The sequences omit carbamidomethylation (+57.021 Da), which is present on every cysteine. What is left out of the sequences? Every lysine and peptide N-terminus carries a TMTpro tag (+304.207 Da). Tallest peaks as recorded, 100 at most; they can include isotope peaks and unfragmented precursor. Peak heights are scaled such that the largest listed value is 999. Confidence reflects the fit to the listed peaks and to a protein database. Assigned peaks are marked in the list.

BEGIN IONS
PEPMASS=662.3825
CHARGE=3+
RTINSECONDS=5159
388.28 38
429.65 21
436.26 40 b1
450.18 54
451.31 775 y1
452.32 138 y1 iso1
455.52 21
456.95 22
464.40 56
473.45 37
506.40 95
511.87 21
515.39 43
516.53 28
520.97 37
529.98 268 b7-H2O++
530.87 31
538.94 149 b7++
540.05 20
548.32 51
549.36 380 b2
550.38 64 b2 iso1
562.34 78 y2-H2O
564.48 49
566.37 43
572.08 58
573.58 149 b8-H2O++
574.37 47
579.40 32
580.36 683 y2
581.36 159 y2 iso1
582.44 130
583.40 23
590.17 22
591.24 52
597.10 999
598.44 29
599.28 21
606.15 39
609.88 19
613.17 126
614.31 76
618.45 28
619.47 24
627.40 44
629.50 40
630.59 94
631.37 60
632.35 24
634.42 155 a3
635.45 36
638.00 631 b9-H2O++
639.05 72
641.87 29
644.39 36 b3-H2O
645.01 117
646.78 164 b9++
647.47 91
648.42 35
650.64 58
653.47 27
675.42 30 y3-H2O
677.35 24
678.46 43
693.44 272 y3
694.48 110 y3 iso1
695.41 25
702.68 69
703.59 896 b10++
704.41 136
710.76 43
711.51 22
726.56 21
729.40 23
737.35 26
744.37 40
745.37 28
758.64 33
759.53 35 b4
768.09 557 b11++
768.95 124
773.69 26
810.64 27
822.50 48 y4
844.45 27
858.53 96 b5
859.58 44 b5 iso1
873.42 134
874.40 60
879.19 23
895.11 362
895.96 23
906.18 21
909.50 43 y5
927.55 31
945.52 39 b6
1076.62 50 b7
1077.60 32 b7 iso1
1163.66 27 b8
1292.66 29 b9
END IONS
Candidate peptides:
#1 MLIPVSMSELEK (very high, 99%)
Modifications: only the fixed ones | Calculated monoisotopic mass: 1984.1234 Da | Error: +1.1 ppm | Share of listed intensity explained: 58% | Backbone bonds with an ion: 10 of 11 | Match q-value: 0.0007 | Species: Homo sapiens | Neutral mass: 1984.126 Da

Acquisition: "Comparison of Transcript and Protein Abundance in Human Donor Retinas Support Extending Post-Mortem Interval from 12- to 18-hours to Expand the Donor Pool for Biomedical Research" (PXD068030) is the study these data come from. Taxonomy: Homo sapiens. Protein digestion was performed with trypsin. How were the spectra acquired? On Orbitrap Eclipse, using CID. Fragment tolerance: 0.5 m/z.